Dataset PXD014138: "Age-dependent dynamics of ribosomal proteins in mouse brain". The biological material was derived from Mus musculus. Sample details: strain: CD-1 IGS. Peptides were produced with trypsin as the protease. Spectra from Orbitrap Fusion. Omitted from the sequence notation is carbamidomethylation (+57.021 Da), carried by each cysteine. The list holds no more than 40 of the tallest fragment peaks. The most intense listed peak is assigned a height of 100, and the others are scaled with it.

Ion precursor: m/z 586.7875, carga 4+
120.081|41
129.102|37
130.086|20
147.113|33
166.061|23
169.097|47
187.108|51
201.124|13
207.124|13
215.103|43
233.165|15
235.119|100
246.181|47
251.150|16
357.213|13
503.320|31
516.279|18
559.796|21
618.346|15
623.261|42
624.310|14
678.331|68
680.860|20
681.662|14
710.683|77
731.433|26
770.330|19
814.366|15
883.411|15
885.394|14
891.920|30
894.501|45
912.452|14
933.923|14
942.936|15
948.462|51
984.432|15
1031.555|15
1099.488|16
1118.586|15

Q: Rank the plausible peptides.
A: VDPHLCDFLESHYLDKEVK
Match probability: 99%

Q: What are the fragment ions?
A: 120.08 (Imm-F), 129.10 (y1-H2O), 130.09 (y1-NH3), 147.11 (y1), 187.11 (a2), 207.12 (internal-PH-CO), 215.10 (b2), 235.12 (internal-PH), 246.18 (y2), 251.15 (internal-HL), 357.21 (y3-H2O), 503.32 (y4), 516.28 (y8++), 559.80 (y9++), 618.35 (y5), 623.26 (internal-PHLCD), 678.33 (y16+++), 680.86 (y11++), 710.68 (y17+++), 731.43 (y6), 770.33 (internal-PHLCDF), 883.41 (y14-NH3++), 891.92 (y14++), 894.50 (y7), 948.46 (y15++), 984.43 (b8), 1031.56 (y8), 1118.59 (y9)

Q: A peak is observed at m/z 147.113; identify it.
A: The annotation at m/z 147.113 is y1, which stands for the last residue (K), charge 1+.

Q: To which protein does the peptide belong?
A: Ferritin (Q3THE6), residues 122 to 140.

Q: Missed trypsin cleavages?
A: After K16; 1 in total.